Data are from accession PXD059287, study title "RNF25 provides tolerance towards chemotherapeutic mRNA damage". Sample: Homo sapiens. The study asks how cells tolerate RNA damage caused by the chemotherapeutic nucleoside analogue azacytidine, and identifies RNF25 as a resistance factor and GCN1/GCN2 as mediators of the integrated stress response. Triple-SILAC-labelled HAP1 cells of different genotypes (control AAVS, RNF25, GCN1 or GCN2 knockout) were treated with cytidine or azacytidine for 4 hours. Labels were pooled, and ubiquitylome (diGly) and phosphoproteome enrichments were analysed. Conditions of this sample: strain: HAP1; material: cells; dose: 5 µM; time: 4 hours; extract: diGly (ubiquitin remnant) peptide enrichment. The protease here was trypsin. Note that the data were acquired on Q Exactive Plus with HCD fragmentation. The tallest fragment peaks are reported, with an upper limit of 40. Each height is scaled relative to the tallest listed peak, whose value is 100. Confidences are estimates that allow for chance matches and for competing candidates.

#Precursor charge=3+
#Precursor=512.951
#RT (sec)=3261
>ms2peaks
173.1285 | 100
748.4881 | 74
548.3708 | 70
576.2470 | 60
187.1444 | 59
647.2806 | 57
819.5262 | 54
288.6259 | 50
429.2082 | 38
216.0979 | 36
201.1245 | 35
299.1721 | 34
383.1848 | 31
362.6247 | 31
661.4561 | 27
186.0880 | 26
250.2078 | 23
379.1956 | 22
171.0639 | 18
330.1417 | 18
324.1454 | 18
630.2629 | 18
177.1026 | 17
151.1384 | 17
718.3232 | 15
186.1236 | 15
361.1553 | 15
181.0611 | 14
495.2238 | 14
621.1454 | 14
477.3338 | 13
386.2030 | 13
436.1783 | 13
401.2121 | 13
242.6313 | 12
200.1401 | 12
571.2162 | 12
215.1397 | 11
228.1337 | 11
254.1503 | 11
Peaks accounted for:
y1: 151.1384
int SI-CO: 173.1285
int AN: 186.0880
int NI-CO: 200.1401
int SI: 201.1245
b2: 216.0979
int NI: 228.1337
y2: 250.2078
int IAN: 299.1721
b3: 330.1417
int NVM[Oxidation]: 361.1553
int SIAN: 386.2030
a4: 401.2121
b4: 429.2082
y4: 477.3338
y5: 548.3708
b5: 576.2470
b6-NH3: 630.2629
b6: 647.2806
y6: 661.4561
b7: 718.3232
y7: 748.4881
y8: 819.5262
Interpretation: SQNVM[Oxidation]AAASIANIVK[Label:2H(4)], probability 99%
PTMs: oxidation on M5 and a SILAC label on K15; Molecular formula: C64H109[2H]4N19O22S; Theoretical neutral mass: 1535.8279 Da; Bond coverage: 12 of 14; Species: Homo sapiens; Neutral mass: 1535.831 Da